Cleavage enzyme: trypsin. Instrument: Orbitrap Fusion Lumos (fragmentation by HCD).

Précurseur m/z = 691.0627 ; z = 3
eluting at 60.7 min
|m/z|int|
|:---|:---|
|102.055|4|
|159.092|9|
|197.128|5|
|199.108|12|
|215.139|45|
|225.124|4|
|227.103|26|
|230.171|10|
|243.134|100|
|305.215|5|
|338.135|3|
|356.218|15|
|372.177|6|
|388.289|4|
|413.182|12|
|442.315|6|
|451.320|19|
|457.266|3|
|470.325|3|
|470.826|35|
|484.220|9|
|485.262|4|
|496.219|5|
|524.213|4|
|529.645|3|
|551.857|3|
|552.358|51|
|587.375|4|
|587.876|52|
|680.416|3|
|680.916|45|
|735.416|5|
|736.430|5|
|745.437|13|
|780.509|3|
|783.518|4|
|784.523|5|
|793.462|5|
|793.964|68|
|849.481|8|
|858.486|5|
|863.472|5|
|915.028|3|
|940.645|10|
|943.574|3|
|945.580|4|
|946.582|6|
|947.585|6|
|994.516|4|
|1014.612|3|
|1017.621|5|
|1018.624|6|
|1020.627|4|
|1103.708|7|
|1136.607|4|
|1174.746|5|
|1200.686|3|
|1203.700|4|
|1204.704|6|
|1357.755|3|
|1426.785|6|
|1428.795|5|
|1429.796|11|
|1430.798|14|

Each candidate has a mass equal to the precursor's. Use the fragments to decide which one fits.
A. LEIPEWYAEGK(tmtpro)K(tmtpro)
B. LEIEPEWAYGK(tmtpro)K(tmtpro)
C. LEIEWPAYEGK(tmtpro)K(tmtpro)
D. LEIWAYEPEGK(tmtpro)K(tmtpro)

Option: B; peptide: LEIEPEWAYGK(tmtpro)K(tmtpro).

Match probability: 99%
Annotation: Imm-E (102.055), Imm-W (159.092), internal-EP-CO (199.108), a2 (215.139), b2-H2O (225.124), internal-EP (227.103), b2 (243.134), whole tag (305.215), b3 (356.218), internal-EIE (372.177), internal-PEW (413.182), y2^2 (442.315), y1 (451.320), a4 (457.266), y3^2 (470.826), internal-PEWA (484.220), b4 (485.262), y4^2 (552.358), y5^2 (587.876), y6^2 (680.916), y7-H2O^2 (736.430), y7^2 (745.437), y8^2 (793.964), y9-H2O^2 (849.481), y9^2 (858.486), y10^2 (915.028), y3 (940.645), y4 (1103.708), y5 (1174.746)